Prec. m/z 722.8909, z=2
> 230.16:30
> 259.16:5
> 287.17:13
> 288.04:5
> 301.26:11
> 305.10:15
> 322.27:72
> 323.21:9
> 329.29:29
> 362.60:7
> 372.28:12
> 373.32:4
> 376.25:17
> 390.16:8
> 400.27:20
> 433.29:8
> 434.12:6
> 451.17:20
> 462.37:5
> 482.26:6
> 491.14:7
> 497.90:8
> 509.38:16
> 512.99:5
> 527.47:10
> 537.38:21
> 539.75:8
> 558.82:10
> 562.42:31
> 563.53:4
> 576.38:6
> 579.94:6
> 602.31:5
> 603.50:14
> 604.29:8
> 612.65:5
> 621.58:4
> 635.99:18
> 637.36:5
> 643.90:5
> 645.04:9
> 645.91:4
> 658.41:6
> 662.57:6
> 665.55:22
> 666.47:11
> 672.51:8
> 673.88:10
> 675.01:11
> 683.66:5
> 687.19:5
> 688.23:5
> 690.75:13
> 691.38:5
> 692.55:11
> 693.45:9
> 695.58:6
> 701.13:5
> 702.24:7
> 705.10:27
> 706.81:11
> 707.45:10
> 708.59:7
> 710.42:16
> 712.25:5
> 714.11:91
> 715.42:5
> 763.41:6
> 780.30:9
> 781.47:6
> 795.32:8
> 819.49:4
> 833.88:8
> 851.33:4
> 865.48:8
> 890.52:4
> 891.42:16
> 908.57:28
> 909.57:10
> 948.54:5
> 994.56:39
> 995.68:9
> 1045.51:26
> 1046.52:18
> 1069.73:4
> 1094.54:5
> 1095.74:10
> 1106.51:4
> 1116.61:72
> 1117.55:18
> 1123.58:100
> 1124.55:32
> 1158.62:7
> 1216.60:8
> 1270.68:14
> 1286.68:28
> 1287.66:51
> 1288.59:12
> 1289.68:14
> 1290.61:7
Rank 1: (+229.16)-GLHQSIEEFR (99%)
Monoisotopic mass: 1443.7673 Da | Mass error: -0.0 ppm | Intensity explained: 49% | Backbone bonds with an ion: 8 of 9 | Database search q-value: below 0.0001 | Precursor neutral mass: 1443.767 Da | Stretches of unproven order: S5-I6
Identified fragments: a1 at 259.16, b1 at 287.17, y2 at 322.27, a2 at 372.28, b2 at 400.27, y3 at 451.17, a3 at 509.38, b3 at 537.38, b8++ at 562.42, y9++ at 579.94, b9++ at 635.99, a4 at 637.36, b4 at 665.55, b4 13C at 666.47, prec-H2O++ at 714.11, y6-NH3 at 763.41, y6 at 780.30, b6 at 865.48, y7-H2O at 890.52, y7-NH3 at 891.42, y7 at 908.57, y7 13C at 909.57, b7 at 994.56, b7 13C at 995.68, y8 at 1045.51, y8 13C at 1046.52, b8-NH3 at 1106.51, b8 at 1123.58, b8 13C at 1124.55, y9 at 1158.62, b9 at 1270.68

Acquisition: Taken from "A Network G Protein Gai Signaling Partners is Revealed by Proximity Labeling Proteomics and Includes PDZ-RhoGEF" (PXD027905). Sample source (organism): Homo sapiens. Digestion of the proteins employed trypsin. Fragmentation by CID; spectra measured on Orbitrap Fusion. Fragments were measured at unit resolution, so match them within 0.5 m/z.